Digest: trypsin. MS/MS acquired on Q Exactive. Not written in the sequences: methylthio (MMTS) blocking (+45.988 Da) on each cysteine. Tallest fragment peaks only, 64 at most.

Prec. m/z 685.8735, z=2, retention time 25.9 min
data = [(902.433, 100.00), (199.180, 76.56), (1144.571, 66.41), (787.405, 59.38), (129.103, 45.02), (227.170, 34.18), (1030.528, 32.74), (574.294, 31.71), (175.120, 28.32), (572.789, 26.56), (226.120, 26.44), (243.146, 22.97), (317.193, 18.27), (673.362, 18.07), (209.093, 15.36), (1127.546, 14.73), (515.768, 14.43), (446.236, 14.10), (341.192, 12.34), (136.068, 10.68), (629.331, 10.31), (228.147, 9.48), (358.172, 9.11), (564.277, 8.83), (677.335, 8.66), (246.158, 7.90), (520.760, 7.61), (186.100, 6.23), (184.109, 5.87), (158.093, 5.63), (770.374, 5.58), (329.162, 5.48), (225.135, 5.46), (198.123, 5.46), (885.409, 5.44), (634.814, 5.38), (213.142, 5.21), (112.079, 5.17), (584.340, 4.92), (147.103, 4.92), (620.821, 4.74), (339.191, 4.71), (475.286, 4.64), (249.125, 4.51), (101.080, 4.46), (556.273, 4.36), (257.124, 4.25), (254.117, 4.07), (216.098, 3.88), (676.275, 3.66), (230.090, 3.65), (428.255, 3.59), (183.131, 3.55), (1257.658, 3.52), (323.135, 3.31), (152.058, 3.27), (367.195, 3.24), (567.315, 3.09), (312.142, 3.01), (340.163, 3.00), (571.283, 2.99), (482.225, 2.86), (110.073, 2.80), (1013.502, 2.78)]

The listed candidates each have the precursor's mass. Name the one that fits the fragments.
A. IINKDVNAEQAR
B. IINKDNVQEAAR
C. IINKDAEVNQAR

B: IINKDNVQEAAR. Number of matched b and y ions: 12 for A, 15 for B and 11 for C.

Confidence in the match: high
Assignments: 175.120 y1 +R, 246.158 y2 +A, 317.193 y3 +A, 446.236 y4 +E, 574.294 y5 +Q, 673.362 y6 +V, 787.405 y7 +N, 902.433 y8 +D, 1030.528 y9 +K, 515.768 y9(2+), 1144.571 y10 +N, 572.789 y10(2+), 1257.658 y11 +I, 629.331 y11(2+), 584.340 b5, 158.093 y1-NH3, 228.147 y2-H2O, 770.374 y7-NH3, 885.409 y8-NH3, 1013.502 y9-NH3, 1127.546 y10-NH3, 564.277 y10-NH3(2+), 620.821 y11-NH3(2+), 567.315 b5-NH3, 199.180 a2, 243.146 int NK, 358.172 int NKD